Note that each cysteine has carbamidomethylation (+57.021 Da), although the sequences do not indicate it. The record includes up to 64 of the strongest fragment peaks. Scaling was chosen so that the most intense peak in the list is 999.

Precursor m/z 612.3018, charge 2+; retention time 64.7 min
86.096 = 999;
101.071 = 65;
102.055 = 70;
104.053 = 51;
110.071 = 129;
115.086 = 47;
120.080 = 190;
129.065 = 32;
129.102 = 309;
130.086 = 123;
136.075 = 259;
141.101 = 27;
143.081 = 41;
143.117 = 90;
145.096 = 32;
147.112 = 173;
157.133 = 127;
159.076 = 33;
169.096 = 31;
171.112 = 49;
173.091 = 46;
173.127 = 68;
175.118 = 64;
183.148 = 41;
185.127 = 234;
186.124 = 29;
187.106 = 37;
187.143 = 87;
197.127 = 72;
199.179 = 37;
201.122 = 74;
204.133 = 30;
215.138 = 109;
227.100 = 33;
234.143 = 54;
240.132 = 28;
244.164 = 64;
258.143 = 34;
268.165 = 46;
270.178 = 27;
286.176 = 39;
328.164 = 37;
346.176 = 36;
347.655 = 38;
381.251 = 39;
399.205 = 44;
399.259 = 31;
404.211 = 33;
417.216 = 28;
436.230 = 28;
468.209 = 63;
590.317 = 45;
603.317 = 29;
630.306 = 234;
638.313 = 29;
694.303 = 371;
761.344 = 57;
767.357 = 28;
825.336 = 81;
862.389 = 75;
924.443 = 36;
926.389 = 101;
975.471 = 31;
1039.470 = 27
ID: LAITMPESM[Oxidation]SK - 0.99
PTMs: oxidation on M9
Formula: C51H90N12O18S2
Theoretical neutral mass: 1222.5937 Da
Error: -3.8 ppm
Explained intensity: 67%
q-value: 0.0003
Neutral mass: 1222.589 Da
Marked peaks:
* 86.096 = L/I immonium
* 102.055 = E immonium
* 104.053 = M immonium
* 129.102 = y1-H2O
* 130.086 = y1-NH3
* 147.112 = y1
* 157.133 = a2
* 185.127 = b2
* 187.143 = int(IT-CO)
* 197.127 = int(IT-H2O)
* 215.138 = int(IT)
* 227.100 = int(PE)
* 234.143 = y2
* 268.165 = int(AIT-H2O)
* 286.176 = int(AIT)
* 328.164 = int(ITM-H2O)
* 346.176 = int(ITM)
* 347.655 = y6++
* 381.251 = b4-H2O
* 399.259 = b4
* 404.211 = y4-CH4SO
* 417.216 = int(AITM)
* 468.209 = y4
* 630.306 = y6-CH4SO
* 694.303 = y6
* 761.344 = y7-CH4SO
* 825.336 = y7
* 862.389 = y8-CH4SO
* 926.389 = y8
* 975.471 = y9-CH4SO
* 1039.470 = y9

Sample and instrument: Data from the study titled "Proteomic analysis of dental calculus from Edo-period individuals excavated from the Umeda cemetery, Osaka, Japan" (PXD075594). Recorded for this sample: organism: Homo sapiens; material: dental calculus (archaeological). Proteins were subjected to digestion with trypsin. Fragmentation was carried out by HCD, with Q Exactive Plus as the instrument.